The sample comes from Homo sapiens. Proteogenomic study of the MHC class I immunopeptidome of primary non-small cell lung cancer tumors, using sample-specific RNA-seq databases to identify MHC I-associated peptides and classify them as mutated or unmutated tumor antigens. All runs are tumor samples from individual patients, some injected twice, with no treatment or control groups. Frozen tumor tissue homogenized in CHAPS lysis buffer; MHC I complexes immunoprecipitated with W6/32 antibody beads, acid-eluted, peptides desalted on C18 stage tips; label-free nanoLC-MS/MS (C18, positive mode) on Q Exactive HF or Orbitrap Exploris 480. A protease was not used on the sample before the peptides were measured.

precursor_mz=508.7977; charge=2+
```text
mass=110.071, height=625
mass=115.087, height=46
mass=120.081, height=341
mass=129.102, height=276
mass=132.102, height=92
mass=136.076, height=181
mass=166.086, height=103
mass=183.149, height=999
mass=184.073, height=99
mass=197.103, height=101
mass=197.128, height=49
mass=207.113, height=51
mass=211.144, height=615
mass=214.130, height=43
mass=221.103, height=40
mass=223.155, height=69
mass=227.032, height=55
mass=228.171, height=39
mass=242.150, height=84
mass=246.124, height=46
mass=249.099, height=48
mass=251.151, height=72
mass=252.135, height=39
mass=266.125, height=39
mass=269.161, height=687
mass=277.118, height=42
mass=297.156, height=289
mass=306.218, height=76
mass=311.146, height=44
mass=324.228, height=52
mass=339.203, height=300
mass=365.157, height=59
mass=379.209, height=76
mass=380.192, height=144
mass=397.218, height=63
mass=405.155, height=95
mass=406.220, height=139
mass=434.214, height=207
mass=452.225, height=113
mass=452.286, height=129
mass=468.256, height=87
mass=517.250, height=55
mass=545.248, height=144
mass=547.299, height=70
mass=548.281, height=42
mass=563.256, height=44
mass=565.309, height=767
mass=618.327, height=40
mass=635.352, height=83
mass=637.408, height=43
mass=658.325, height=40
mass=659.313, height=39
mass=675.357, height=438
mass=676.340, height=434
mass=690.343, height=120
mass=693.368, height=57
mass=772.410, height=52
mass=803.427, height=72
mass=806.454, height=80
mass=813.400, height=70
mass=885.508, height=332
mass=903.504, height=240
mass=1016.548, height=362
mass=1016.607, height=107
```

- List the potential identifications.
  LPIQPAQHI
Posterior probability: 0.99
Next best: none close

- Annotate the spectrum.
  110.071 = immonium H, 132.102 = y1, 183.149 = a2, 211.144 = b2, 242.150 = int IQ, 251.151 = y2-H2O, 266.125 = int QH, 269.161 = y2, 297.156 = int QPA, 306.218 = b3-H2O, 324.228 = b3, 339.203 = int PIQ, 379.209 = y3-H2O, 380.192 = y3-NH3, 397.218 = y3, 434.214 = int PAQH, 452.286 = b4, 468.256 = y4, 548.281 = y5-NH3, 565.309 = y5, 635.352 = int PIQPAQ, 676.340 = y6-NH3, 693.368 = y6, 806.454 = y7, 903.504 = y8

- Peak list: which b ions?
  b2, b3 and b4.

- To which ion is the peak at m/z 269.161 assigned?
  The peak at m/z 269.161 comes from y2, that is, the last 2 residues (HI), charge 1+.

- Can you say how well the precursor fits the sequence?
  The theoretical value, m/z 508.7980, yields a relative error of -0.6 ppm.